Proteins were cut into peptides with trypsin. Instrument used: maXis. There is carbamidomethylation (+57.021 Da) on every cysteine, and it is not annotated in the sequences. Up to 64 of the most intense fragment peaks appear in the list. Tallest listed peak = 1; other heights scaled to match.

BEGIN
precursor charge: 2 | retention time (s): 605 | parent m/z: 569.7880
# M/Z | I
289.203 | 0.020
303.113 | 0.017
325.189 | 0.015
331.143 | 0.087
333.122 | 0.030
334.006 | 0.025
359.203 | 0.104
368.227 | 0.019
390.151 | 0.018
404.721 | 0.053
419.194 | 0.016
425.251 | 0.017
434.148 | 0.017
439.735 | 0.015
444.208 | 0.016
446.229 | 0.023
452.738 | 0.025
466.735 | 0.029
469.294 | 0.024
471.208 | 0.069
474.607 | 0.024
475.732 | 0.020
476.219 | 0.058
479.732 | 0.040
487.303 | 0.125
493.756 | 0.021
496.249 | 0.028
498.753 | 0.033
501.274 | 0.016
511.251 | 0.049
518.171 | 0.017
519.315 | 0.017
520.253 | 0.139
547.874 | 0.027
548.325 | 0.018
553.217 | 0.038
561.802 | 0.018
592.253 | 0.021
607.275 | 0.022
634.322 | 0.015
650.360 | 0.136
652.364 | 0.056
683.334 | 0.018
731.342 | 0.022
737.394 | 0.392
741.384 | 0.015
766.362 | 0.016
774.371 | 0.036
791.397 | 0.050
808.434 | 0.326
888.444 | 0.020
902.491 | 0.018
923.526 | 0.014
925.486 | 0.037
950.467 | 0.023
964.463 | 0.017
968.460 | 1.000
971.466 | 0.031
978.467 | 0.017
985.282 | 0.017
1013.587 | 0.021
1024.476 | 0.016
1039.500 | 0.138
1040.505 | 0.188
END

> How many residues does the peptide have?
The peptide has 10 residues.

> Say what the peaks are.
359.20: y3 | 487.30: y4 | 650.36: y5 | 737.39: y6 | 808.43: y7 | 404.72: y7++ | 968.46: y8 | 1039.50: y9 | 520.25: y9++ | 331.14: b3 | 964.46: b9 | 469.29: y4-H2O | 791.40: y7-NH3 | 475.73: y8-H2O++ | 476.22: y8-NH3++ | 511.25: y9-H2O++ | 471.21: b5-H2O | 303.11: int. ACA

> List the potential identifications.
VACASYKPSR - near certain

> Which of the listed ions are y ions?
y3, y4, y5, y6, y7, y8 and y9.

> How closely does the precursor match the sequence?
Since the calculated m/z is 569.7873, the error works out to +1.2 ppm.

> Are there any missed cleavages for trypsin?
None.

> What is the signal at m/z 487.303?
m/z 487.303 corresponds to y4, i.e. the last 4 residues (KPSR), charge 1+.